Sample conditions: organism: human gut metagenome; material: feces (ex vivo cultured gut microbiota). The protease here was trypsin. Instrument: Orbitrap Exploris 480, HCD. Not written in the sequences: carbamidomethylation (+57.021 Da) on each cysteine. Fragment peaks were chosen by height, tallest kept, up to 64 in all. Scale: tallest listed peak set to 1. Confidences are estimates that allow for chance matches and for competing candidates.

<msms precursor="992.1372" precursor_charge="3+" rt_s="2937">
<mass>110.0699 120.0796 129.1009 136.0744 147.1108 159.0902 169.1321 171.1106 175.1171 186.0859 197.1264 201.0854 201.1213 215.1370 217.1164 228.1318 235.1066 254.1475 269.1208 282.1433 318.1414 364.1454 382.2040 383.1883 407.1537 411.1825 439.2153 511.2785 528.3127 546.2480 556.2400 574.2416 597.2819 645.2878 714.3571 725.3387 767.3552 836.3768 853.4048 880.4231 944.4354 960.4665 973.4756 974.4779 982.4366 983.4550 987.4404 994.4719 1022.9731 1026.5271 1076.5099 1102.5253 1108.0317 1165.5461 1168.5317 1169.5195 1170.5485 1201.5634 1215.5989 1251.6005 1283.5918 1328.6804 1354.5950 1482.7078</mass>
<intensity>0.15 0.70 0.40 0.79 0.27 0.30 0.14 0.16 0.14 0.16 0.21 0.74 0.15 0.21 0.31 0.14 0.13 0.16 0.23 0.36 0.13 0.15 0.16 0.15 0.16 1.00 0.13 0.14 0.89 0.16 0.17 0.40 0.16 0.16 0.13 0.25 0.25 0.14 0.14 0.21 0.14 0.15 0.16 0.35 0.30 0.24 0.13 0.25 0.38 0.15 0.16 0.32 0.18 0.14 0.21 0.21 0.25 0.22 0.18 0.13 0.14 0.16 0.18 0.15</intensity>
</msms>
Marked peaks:
110.0699,Imm-H
129.1009,y1-H2O
136.0744,Imm-Y
147.1108,y1
171.1106,internal VA
201.0854,internal AE
228.1318,internal NI
235.1066,internal YA
254.1475,a3
269.1208,internal PGN
282.1433,b3
364.1454,internal AEY
382.2040,internal PGNI
383.1883,a4
407.1537,internal YADG
411.1825,b4
511.2785,y5-NH3
528.3127,y5
546.2480,a5
556.2400,b5-H2O
574.2416,b5
645.2878,b6
973.4756,y9
987.4404,b10
994.4719,y17++
1022.9731,y18++
1102.5253,y10
1108.0317,y20++
1165.5461,y21++
1215.5989,y11
1328.6804,y12
Potential peptides:
#1 (pyro)-QVAEYADGIGPDYHM(ox)LIEETSQPGNIK	0.99
Mods: cyclisation to pyroglutamate on the N-terminus and oxidation on M15
Theoretical neutral mass: 2973.3702 Da
Precursor mass error: +6.6 ppm
Bond coverage: 13 of 26
Measured neutral mass: 2973.390 Da
Stretches of unproven order: Q1-A3, G8-I9, P11-M15, E19-Q22, P23-I26